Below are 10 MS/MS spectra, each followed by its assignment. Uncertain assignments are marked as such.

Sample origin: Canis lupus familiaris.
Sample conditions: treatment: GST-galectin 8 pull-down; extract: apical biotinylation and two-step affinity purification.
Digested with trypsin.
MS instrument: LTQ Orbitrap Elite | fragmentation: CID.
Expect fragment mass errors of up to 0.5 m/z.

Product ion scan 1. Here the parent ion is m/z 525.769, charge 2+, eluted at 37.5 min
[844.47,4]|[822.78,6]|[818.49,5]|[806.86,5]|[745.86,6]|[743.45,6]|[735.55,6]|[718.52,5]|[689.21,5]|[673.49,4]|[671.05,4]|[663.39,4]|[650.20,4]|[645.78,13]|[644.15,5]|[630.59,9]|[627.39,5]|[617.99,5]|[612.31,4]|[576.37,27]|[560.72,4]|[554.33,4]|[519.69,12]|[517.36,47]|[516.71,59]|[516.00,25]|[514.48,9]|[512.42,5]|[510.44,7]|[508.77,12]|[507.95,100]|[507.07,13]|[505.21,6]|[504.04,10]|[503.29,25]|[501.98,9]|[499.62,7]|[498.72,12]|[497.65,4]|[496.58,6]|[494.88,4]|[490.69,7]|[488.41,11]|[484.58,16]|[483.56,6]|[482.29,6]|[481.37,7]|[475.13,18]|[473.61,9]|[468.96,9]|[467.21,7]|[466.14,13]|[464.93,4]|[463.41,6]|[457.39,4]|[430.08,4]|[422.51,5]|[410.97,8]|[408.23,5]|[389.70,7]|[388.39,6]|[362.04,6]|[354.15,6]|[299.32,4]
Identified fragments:
- 362.04: y3 +ELT
- 663.39: y6 +STL
- 689.21: b7
- 818.49: b8 +E
- 844.47: y8-H2O
- 475.13: b5 or y4
- 576.37: y5 or b6
- 516.71: p-H2O²⁺
Sequence: STQASTLELT
Est. probability: 95%
Modified residues: none | Neutral mass: 1049.523 Da | Order taken from the database: S1-A4, S5-L7, L9-T10

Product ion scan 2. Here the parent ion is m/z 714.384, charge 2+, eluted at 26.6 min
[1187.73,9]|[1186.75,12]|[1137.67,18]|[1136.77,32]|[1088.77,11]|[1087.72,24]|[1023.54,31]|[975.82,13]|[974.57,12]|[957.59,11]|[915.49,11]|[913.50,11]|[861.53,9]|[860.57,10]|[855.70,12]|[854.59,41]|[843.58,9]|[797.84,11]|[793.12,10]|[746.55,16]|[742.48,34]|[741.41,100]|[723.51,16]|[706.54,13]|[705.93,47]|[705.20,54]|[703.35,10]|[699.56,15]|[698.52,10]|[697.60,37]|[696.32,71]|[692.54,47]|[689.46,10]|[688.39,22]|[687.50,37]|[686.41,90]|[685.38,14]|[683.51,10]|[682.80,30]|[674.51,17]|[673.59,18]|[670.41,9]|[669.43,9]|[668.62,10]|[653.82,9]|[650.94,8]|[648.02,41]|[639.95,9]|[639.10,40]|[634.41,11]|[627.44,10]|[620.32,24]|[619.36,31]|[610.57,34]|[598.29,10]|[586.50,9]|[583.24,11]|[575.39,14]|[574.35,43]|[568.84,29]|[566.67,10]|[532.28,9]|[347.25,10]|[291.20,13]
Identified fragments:
- 347.25: y3 +GDR
- 574.35: y6 +GAV
- 746.55: y8 +GN[Deamidated]
- 860.57: y9 +N
- 974.57: y10 +N
- 1087.72: y11 +I
- 1186.75: y12 +V
- 682.80: b6
- 854.59: b8 +GN[Deamidated]
- 843.58: y9-NH3
- 957.59: y10-NH3
- 705.20: p-H2O²⁺
- 575.39: y6 M+1
- 855.70: b8 M+1
- 1088.77: y11 M+1
- 1187.73: y12 M+1
Sequence: KLVINNGN[Deamidated]GAVGDR
Est. probability: 85%
Next best: KLVINN[Deamidated]GNGAVGDR (10%)
Modified residues: deamidation on N8 | Protein: CD44 antigen (CD44, Q28284) | Organism: Canis lupus | Neutral mass: 1426.753 Da | Order taken from the database: K1-L2, G7-N8, G9-V11, G12-R14

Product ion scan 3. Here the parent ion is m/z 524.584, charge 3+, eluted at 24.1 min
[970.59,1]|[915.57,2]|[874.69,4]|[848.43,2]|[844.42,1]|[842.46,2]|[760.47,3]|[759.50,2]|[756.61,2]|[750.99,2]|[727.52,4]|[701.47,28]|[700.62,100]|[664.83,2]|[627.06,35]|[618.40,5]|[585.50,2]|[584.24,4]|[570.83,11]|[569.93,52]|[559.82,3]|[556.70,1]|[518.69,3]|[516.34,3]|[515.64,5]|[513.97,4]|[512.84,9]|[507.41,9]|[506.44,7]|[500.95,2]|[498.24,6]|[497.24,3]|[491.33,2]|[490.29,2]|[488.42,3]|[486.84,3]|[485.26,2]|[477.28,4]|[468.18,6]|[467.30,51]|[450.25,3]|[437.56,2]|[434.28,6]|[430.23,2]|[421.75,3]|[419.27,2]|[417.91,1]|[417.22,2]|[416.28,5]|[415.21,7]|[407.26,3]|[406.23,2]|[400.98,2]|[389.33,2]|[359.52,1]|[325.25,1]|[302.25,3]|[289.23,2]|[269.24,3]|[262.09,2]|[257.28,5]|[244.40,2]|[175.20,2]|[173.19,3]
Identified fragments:
- 727.52: y5
- 421.75: y6²⁺ +D
- 569.93: y9²⁺ +PAQ
- 627.06: y10²⁺ +N
- 700.62: y11²⁺ +F
- 467.30: y11³⁺
- 173.19: b2 +AT
- 434.28: b4 +FN
Sequence: ATFNPAQDQC[Propionamide]HIR
Est. probability: 70%
Neutral mass: 1570.730 Da

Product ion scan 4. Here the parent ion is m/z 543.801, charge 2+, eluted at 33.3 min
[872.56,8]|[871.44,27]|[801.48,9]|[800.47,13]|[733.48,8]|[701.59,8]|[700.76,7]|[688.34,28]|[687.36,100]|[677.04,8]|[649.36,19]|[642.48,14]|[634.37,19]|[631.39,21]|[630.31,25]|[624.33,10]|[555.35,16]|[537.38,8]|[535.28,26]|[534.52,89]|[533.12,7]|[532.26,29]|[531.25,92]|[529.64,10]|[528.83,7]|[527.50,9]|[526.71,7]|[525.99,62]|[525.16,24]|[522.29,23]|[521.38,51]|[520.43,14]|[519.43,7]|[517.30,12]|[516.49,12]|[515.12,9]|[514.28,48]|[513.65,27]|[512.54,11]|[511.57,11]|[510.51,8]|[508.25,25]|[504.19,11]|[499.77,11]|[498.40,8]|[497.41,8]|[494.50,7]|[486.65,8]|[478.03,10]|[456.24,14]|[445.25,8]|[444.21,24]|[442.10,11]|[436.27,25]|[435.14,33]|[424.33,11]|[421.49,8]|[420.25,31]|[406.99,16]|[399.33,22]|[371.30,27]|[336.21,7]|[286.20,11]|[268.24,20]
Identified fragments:
- 531.25: y4
- 630.31: y5 +V
- 687.36: y6 +G
- 800.47: y7 +L
- 286.20: b3 +DLG
- 399.33: b4 +L
- 456.24: b5 +G
- 555.35: b6 +V
- 514.28: y4-NH3
- 268.24: b3-H2O
- 537.38: b6-H2O
- 371.30: a4
- 534.52: p-H2O²⁺
- 515.12: y4-NH3 M+1
- 532.26: y4 M+1
- 688.34: y6 M+1
- 801.48: y7 M+1
Sequence: DLGLGVQDLR at M+1
Est. probability: 35%
Neutral mass: 1085.587 Da (M+1 peak)

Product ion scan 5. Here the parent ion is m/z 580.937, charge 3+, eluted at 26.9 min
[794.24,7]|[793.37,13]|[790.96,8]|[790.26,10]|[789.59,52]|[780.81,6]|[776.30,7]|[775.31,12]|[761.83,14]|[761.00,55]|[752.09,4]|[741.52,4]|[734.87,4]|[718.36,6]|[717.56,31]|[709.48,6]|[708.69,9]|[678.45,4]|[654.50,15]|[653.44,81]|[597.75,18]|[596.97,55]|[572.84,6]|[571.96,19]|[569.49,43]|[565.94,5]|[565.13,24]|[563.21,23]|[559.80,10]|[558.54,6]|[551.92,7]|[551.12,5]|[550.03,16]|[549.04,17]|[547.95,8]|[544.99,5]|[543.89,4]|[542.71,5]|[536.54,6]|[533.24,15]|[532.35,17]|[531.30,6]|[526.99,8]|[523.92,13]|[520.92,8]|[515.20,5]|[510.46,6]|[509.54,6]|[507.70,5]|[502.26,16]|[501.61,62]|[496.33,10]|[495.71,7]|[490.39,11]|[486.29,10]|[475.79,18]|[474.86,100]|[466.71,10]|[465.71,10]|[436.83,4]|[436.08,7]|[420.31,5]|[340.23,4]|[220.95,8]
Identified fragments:
- 474.86: y7²⁺
- 596.97: y9²⁺ +ED
- 653.44: y10²⁺ +I
- 717.56: y11²⁺ +Q
- 761.00: y12²⁺ +S
- 789.59: y13²⁺ +G
- 220.95: b2 +YG
- 678.45: b6
- 793.37: b7 +D
- 531.30: b5-H2O
- 532.35: y8²⁺ or b5-NH3
- 794.24: b7 M+1
Sequence: YGSQIEDQR[Methyl]EC[Carbamidomethyl]VSR
Est. probability: 55%
Next best: YGSQIEDQRE[Methyl]C[Carbamidomethyl]VSR (30%)
Protein: Tyrosine-protein kinase receptor (IGF1R, A0A8C0Z5V2) | Organism: Canis lupus | Neutral mass: 1739.789 Da

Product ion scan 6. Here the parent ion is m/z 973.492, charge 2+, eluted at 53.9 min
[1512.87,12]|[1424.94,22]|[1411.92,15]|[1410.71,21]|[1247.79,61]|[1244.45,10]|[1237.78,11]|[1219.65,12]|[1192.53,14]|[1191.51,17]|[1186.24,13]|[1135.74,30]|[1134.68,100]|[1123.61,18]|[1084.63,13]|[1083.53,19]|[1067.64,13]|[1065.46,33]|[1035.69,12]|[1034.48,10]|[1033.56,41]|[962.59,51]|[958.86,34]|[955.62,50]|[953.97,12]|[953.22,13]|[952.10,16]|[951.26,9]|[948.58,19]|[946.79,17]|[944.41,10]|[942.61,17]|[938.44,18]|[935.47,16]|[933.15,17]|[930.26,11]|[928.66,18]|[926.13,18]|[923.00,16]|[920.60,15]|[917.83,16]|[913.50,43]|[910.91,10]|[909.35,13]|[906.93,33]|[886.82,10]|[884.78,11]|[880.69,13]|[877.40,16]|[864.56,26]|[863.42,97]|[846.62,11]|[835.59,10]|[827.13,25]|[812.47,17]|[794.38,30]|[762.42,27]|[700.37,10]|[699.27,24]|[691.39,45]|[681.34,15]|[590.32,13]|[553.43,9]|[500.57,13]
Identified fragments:
- 590.32: y5
- 691.39: y6 +T
- 762.42: y7 +A
- 863.42: y8 +T
- 962.59: y9 +V
- 1033.56: y10 +A
- 1134.68: y11 +T
- 1247.79: y12 +I
- 1410.71: y13 +Y
- 835.59: y16²⁺ +TGT
- 699.27: b6
- 812.47: b7 +I
- 913.50: b8 +T
- 1083.53: b10 +AV
- 681.34: b6-H2O
- 794.38: b7-H2O
- 1065.46: b10-H2O
- 700.37: b6 M+1
- 864.56: y8 M+1
- 1034.48: y10 M+1
- 1084.63: b10 M+1
- 1135.74: y11 M+1
Sequence: EFTGTYITAVTATSNEIK
Est. probability: 99%
Modified residues: none | Protein: Avidin (AVD, P02701) | Organism: Gallus gallus | Neutral mass: 1944.969 Da | Order taken from the database: E1-F2, T3-T5, S14-K18

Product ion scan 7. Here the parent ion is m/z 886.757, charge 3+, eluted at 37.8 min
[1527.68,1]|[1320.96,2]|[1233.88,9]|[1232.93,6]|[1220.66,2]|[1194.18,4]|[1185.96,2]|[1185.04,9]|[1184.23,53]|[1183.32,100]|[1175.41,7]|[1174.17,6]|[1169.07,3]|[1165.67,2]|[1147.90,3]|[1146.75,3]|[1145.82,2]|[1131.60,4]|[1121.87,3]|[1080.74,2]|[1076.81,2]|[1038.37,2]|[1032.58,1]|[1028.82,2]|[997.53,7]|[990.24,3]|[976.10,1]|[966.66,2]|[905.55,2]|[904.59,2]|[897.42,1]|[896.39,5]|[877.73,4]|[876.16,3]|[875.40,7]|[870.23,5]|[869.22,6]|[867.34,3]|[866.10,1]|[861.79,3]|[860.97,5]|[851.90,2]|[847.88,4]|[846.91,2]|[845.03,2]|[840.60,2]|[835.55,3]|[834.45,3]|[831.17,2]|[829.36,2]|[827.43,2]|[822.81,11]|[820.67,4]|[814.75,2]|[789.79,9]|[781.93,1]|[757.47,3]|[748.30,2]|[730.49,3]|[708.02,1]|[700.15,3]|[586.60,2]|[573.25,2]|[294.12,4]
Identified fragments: -
Sequence: no peptide assigned
Neutral mass: 2657.249 Da

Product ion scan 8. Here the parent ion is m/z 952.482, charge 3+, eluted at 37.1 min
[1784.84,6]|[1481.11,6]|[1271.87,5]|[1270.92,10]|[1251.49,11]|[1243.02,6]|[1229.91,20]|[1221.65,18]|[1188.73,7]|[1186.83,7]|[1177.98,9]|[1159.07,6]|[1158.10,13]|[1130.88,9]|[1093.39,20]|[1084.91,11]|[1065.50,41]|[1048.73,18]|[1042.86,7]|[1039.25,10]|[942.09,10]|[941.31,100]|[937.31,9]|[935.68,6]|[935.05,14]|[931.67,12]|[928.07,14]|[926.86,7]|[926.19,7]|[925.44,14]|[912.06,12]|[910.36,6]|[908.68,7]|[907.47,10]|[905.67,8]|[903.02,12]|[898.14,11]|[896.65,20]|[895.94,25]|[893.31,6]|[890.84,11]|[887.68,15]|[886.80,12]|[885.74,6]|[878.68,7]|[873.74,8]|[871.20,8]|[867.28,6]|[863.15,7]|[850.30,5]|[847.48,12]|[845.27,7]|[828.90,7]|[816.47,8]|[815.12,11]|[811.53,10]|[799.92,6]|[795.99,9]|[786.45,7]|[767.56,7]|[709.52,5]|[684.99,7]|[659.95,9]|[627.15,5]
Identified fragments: -
Sequence: no confident match
Neutral mass: 2854.424 Da

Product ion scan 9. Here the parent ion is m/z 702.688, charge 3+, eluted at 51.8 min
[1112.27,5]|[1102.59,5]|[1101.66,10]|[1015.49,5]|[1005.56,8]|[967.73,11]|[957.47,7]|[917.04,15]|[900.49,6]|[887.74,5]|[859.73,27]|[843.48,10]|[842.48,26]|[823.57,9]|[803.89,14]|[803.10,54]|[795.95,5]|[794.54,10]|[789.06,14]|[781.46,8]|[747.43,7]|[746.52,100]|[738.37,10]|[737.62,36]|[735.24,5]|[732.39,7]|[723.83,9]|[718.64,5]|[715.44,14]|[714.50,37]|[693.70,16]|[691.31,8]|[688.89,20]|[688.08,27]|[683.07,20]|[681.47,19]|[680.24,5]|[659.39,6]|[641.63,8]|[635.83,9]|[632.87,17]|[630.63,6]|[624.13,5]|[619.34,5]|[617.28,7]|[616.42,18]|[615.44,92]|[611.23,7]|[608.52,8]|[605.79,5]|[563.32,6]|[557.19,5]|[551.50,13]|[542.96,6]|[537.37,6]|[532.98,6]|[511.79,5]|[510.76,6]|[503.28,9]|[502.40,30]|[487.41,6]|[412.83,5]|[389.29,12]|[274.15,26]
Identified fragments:
- 274.15: y2 +VR
- 389.29: y3 +D
- 502.40: y4 +L
- 615.44: y5 +L
- 714.50: y6 +V
- 842.48: y7 +Q
- 1005.56: y8 +Y
- 1101.66: b9
- 551.50: b9²⁺
- 746.52: b12²⁺ +YQV
- 803.10: b13²⁺ +L
- 859.73: b14²⁺ +L
- 917.04: b15²⁺ +D
- 688.08: b11-H2O²⁺
- 737.62: b12-H2O²⁺
- 957.47: b16-H2O²⁺
- 616.42: y5 M+1
- 715.44: y6 M+1
- 1102.59: b9 M+1
Sequence: SDLERQNQ[Deamidated]EYQVLLDVR
Est. probability: 50%
Next best: SDLERQ[Deamidated]NQEYQVLLDVR (25%); SDLER[Deamidated]QNQEYQVLLDVR (10%); SDLERQN[Deamidated]QEYQVLLDVR (10%)
Protein: Keratin 31 (KRT31, A0A8C0SD00) | Organism: Canis lupus | Neutral mass: 2105.042 Da

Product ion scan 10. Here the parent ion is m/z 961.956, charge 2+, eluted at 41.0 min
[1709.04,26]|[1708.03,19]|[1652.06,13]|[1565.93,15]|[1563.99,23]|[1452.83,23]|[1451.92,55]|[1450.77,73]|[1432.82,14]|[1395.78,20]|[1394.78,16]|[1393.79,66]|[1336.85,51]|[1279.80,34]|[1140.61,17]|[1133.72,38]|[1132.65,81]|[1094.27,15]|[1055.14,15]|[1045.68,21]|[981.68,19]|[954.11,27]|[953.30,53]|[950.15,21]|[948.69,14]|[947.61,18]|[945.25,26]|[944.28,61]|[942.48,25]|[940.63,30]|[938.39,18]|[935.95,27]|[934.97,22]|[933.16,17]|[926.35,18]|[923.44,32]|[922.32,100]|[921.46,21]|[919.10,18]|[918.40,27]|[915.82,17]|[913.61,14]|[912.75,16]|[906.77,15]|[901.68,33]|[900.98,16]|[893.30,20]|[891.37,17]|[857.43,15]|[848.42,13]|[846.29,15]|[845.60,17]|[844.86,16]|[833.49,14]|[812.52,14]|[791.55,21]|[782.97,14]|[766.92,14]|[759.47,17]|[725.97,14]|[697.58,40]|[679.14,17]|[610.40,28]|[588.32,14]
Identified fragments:
- 610.40: y6
- 697.58: y7 +S
- 901.68: y9 +GF
- 1045.68: y11 +SG
- 1132.65: y12 +S
- 1279.80: y13 +F
- 1336.85: y14 +G
- 1393.79: y15 +G
- 1450.77: y16 +G
- 725.97: y16²⁺
- 1563.99: y17 +I
- 1708.03: y19 +GS
- 791.55: b9
- 940.63: y10-H2O
- 1432.82: y16-H2O
- 947.61: b11-H2O
- 953.30: p-H2O²⁺
- 1133.72: y12 M+1
- 1394.78: y15 M+1
- 1451.92: y16 M+1
Sequence: SKGSIGGGFSSGGFSGGSFSR
Est. probability: 50%
Next best: SKGSLGGGFSSGGFSGGSFSR (50%)
Neutral mass: 1921.897 Da